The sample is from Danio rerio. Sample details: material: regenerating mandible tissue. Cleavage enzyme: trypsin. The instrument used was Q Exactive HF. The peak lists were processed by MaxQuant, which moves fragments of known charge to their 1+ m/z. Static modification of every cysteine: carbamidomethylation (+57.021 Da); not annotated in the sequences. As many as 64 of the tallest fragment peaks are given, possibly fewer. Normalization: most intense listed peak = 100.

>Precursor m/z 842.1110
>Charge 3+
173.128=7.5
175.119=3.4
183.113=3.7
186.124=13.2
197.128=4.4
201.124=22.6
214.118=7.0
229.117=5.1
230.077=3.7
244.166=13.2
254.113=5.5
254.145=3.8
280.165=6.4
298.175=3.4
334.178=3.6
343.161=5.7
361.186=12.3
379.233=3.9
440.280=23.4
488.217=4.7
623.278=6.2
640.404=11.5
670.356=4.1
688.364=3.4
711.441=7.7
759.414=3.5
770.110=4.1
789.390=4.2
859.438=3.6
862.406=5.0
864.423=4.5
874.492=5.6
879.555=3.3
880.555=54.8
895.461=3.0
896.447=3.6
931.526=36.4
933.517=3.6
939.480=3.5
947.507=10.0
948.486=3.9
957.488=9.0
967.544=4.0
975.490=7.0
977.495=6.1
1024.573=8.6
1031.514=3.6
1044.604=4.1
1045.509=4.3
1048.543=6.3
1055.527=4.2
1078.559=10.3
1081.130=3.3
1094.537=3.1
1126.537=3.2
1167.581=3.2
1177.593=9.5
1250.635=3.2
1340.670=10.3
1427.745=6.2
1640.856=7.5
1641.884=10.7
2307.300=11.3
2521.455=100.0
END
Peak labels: 244.166 [y2 +PK] | 640.404 [y6] | 711.441 [y7 +A] | 931.526 [y9 +GY] | 1044.604 [y10 +L] | 201.124 [b2 +VT] | 183.113 [b2-H2O] | 957.488 [b10-H2O] | 173.128 [a2] | 280.165 [internal IPS-H2O] | 298.175 [internal IPS] | 334.178 [internal LGY]
Leading candidate: VTGSTVTTDIPSSFSLGYAPVTVPK
Assignment confidence: probable
Could also be: none
Mods: none
Molecular formula: C114H182N26O38
Theoretical neutral mass: 2523.3108 Da
Explained intensity: 22%
Bonds covered: 6 of 24
Taxon: Danio rerio